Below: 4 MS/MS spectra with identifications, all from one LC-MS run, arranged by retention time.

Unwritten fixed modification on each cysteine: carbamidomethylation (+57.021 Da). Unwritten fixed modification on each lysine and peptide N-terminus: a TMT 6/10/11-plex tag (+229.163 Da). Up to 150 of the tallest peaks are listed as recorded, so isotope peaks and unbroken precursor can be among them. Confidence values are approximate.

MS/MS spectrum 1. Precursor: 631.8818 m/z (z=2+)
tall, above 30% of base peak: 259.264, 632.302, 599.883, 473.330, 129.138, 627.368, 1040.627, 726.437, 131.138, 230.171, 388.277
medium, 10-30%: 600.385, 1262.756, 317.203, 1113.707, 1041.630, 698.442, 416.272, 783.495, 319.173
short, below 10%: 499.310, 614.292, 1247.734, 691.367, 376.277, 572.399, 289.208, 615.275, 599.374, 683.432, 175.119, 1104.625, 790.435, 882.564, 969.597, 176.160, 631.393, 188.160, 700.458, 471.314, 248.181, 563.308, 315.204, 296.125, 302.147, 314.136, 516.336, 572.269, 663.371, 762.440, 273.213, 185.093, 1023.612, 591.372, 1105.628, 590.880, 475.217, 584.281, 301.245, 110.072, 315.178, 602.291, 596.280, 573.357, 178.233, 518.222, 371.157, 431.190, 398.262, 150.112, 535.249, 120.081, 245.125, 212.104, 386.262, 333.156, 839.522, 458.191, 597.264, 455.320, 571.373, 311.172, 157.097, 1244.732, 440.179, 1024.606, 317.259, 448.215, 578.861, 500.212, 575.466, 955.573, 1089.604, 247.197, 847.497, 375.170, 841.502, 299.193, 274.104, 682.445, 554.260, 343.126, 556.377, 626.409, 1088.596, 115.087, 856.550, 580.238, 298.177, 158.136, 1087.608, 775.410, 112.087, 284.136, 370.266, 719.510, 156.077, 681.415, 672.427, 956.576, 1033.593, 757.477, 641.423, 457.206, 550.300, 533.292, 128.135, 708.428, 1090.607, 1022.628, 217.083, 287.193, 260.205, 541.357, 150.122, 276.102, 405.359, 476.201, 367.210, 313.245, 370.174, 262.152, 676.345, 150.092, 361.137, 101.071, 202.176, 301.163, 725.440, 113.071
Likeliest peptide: SVM[+15.9949]QVPK
Match probability: 99%
Lower-ranked matches: nothing close
Peak labels:
  101.071 imm. Q
  128.135 reporter ion
  129.138 reporter ion
  131.138 reporter ion
  230.171 intact tag
  289.208 a1
  317.203 b1
  375.170 internal-VM[+15.9949]Q
  376.277 y1
  388.277 a2
  398.262 b2-H2O
  416.272 b2
  455.320 y2-H2O
  473.330 y2
  499.310 b3-CH4SO
  563.308 b3
  572.399 y3
  599.883 precursor-CH4SO++
  600.385 precursor-CH4SO++ iso1
  627.368 b4-CH4SO
  663.371 a4
  682.445 y4-H2O
  683.432 y4-NH3
  691.367 b4
  700.458 y4
  726.437 b5-CH4SO
  762.440 a5
  783.495 y5-CH4SO
  790.435 b5
  847.497 y5
  882.564 y6-CH4SO
  1262.756 precursor

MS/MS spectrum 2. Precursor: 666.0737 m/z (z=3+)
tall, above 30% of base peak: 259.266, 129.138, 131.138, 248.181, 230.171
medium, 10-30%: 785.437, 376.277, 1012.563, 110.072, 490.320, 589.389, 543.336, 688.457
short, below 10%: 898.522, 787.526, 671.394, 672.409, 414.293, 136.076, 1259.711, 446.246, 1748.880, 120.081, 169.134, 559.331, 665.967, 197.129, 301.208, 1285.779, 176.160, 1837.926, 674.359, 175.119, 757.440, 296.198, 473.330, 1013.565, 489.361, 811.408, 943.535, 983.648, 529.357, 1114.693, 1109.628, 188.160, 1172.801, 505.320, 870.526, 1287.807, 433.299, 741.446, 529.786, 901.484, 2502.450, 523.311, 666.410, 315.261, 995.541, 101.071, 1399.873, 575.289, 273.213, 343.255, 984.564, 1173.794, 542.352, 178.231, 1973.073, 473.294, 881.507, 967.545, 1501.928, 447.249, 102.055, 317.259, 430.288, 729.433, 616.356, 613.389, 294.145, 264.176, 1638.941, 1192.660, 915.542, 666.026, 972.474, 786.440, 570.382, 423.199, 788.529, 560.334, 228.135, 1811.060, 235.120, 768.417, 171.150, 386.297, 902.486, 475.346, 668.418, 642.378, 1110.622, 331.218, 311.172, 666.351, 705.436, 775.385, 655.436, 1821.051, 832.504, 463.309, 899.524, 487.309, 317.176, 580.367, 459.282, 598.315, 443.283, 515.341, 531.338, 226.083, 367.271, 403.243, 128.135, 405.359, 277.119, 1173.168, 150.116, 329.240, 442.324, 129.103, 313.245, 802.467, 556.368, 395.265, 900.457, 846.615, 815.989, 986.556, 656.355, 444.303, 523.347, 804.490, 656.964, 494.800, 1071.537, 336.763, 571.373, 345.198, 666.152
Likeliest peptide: ALEQNLNPVVVVNK at M+1
Match probability: 99%
Lower-ranked matches: nothing close
Peak labels:
  101.071 imm. Q
  102.055 imm. E
  128.135 reporter ion
  129.138 reporter ion
  131.138 reporter ion
  230.171 intact tag
  273.213 a1
  296.198 internal-PVV
  301.208 b1
  311.172 internal-NPV
  376.277 y1
  386.297 a2
  395.265 internal-PVVV
  414.293 b2
  473.294 y2-NH3
  490.320 y2
  515.341 a3
  543.336 b3
  589.389 y3
  671.394 b4
  688.457 y4
  757.440 a5
  768.417 b5-NH3
  785.437 b5
  786.440 b5 iso1
  787.526 y5
  788.529 y5 iso1
  870.526 a6
  898.522 b6
  899.524 b6 iso1
  983.648 y7
  984.564 a7
  995.541 b7-NH3
  1012.563 b7
  1013.565 b7 iso1
  1109.628 b8
  1110.622 b8 iso1

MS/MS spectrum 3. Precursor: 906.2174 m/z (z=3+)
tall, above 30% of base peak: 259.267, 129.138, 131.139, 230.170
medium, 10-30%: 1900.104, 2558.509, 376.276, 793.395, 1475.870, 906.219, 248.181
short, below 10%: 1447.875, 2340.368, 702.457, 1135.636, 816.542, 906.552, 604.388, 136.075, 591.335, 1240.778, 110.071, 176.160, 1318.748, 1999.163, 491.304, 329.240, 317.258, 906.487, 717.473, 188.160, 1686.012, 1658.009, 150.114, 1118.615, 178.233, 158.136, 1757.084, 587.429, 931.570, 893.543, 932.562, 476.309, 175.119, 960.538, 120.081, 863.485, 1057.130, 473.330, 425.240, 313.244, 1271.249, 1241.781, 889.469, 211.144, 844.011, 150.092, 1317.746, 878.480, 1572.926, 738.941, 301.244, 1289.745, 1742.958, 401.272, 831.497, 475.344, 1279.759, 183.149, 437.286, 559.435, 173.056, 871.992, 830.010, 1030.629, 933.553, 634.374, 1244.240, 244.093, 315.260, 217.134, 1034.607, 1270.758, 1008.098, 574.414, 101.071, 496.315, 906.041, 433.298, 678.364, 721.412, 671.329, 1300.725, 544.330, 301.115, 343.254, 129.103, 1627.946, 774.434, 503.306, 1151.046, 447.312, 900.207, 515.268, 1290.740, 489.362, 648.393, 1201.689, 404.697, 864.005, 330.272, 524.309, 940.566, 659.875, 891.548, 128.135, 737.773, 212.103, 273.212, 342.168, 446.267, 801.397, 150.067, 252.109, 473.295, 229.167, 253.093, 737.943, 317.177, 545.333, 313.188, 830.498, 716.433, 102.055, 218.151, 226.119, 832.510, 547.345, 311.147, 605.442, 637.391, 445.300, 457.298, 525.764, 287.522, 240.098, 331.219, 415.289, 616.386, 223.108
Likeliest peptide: KDEETGKPLVDVILDK at M+1
Match probability: 99%
Lower-ranked matches: nothing close
Peak labels:
  102.055 imm. E
  128.135 reporter ion
  129.138 reporter ion
  131.139 reporter ion
  230.170 intact tag
  376.276 y1
  425.240 internal-PLVD
  473.295 y2-H2O
  491.304 y2
  524.309 internal-PLVDV
  559.435 a1
  587.429 b1
  604.388 y3
  637.391 internal-PLVDVI
  702.457 b2
  717.473 y4
  816.542 y5
  831.497 b3
  900.207 precursor-NH3+++
  931.570 y6
  960.538 b4
  1030.629 y7
  1118.615 b6
  1240.778 y9
  1241.781 y9 iso1
  1447.875 a7
  1475.870 b7
  1572.926 b8
  1658.009 a9
  1686.012 b9
  1900.104 b11
  1999.163 b12
  2340.368 b15

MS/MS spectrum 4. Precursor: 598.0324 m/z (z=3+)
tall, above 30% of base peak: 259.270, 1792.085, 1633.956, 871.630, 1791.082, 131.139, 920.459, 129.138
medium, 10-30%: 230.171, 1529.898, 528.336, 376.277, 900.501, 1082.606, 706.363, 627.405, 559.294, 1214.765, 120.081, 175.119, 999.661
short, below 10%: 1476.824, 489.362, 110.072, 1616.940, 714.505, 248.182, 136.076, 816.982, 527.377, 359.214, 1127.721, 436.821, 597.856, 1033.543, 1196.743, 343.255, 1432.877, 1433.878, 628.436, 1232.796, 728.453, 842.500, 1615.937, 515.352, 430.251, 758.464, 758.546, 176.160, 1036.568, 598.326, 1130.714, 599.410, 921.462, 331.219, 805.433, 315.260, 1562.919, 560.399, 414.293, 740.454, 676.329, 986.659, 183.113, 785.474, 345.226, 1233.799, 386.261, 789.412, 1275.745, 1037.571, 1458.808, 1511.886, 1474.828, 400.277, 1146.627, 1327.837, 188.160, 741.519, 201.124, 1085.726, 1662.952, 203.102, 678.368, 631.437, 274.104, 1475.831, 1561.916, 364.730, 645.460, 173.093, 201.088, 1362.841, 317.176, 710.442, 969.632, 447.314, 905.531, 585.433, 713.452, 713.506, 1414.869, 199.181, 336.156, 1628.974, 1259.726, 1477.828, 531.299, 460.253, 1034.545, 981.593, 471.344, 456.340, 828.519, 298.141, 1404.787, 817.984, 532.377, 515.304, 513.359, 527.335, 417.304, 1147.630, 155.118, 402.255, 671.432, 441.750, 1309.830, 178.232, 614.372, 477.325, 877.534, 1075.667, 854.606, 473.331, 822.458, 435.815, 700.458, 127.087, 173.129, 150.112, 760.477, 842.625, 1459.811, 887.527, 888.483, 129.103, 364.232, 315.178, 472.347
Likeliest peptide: EAEFVDLLIKR at M+1
Match probability: 99%
Lower-ranked matches: nothing close
Peak labels:
  120.081 imm. F
  129.138 reporter ion
  131.139 reporter ion
  175.119 y1
  230.171 intact tag
  331.219 a1
  359.214 b1
  402.255 a2
  430.251 b2
  515.352 y2-NH3
  531.299 a3
  532.377 y2
  559.294 b3
  628.436 y3-NH3
  645.460 y3
  678.368 a4
  706.363 b4
  741.519 y4-NH3
  758.546 y4
  805.433 b5
  854.606 y5-NH3
  871.630 y5
  920.459 b6
  921.462 b6 iso1
  969.632 y6-NH3
  986.659 y6
  1033.543 b7
  1034.545 b7 iso1
  1085.726 y7
  1146.627 b8
  1147.630 b8 iso1
  1232.796 y8
  1233.799 y8 iso1
  1414.869 y10-H2O
  1432.877 y10
  1433.878 y10 iso1
  1791.082 precursor
  1792.085 precursor iso1

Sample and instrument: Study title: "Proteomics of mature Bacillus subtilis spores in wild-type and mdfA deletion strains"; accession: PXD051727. The biological source of the sample is Bacillus subtilis PY79. The protease used was trypsin. Note that the instrument was Orbitrap Fusion.